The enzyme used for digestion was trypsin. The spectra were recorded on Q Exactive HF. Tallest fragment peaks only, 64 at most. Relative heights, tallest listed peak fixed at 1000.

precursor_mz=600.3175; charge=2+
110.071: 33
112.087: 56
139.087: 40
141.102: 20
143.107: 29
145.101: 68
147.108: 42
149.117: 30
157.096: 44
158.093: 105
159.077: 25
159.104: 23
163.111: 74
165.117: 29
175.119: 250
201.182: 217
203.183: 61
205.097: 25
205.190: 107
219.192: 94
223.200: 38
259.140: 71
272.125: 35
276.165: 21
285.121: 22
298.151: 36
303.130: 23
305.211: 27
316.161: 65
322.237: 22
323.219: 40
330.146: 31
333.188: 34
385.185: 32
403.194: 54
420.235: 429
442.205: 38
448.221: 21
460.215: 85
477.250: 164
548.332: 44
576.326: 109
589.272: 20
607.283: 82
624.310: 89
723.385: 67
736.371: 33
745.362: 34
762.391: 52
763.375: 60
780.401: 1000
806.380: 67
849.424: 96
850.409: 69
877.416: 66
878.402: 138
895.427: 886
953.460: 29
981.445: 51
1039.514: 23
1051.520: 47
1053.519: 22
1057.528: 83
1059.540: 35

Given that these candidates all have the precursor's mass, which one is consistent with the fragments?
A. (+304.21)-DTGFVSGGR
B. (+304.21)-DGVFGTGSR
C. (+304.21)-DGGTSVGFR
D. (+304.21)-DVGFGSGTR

(+304.21)-DVGFGSGTR, labeled D.

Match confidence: near certain
Peaks accounted for: imm R-NH3 = 112.087, int(VG) = 157.096, y1-NH3 = 158.093, int(GT) = 159.077, y1 = 175.119, int(GF) = 205.097, y2-NH3 = 259.140, y2 = 276.165, int(GSGT) = 303.130, whole tag = 305.211, y3-NH3 = 316.161, y3 = 333.188, y4-NH3 = 403.194, b1 = 420.235, y5-NH3 = 460.215, y5 = 477.250, a3 = 548.332, b3 = 576.326, y6-NH3 = 607.283, y6 = 624.310, b4 = 723.385, y8-H2O = 762.391, y8-NH3 = 763.375, y8 = 780.401